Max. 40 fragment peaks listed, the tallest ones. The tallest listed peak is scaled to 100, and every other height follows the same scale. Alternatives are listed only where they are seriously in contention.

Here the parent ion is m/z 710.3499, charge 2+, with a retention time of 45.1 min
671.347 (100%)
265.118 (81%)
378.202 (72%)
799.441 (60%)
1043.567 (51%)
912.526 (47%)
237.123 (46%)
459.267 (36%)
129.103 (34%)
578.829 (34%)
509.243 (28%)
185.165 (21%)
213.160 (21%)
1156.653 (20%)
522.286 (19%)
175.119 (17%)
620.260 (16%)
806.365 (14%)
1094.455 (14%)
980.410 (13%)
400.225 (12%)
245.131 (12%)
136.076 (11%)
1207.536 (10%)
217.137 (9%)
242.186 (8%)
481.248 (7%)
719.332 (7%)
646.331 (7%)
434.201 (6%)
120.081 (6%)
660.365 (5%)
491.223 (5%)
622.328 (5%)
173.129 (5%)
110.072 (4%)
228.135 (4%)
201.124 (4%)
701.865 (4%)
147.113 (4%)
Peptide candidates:
- LVLNC[Propionamide]SVGESGDR (confidence 0.90)
Modified residues: propionamide on C5
Theoretical neutral mass: 1418.6824 Da
Matched intensity: 16%
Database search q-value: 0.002
Source protein: 50S ribosomal protein L5, chloroplastic (Esi_0175_0012, D7FN46)
Taxon: Ectocarpus siliculosus
Precursor neutral mass: 1418.685 Da
Order not shown by the fragments: L1-V2, G8-E9, S10-D12
Annotated peaks: 175.119 = y_1 | 185.165 = a_2 | 213.160 = b_2 | 434.201 = y_4 | 620.260 = y_6 | 719.332 = y_7 | 806.365 = y_8 | 980.410 = y_9 | 1094.455 = y_10 | 1207.536 = y_11

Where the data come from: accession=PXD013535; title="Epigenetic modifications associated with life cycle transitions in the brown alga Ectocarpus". Sample from Ectocarpus siliculosus. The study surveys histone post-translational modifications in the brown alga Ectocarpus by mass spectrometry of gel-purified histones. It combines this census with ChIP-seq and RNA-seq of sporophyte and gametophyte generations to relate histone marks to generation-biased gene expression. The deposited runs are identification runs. Conditions of this sample: strain: Ec32; material: histones from isolated nuclei; extract: acid-extracted histones, SDS-PAGE gel band, protease digest. Protein digestion was performed with trypsin. Which instrument and fragmentation? Q Exactive HF-X and HCD.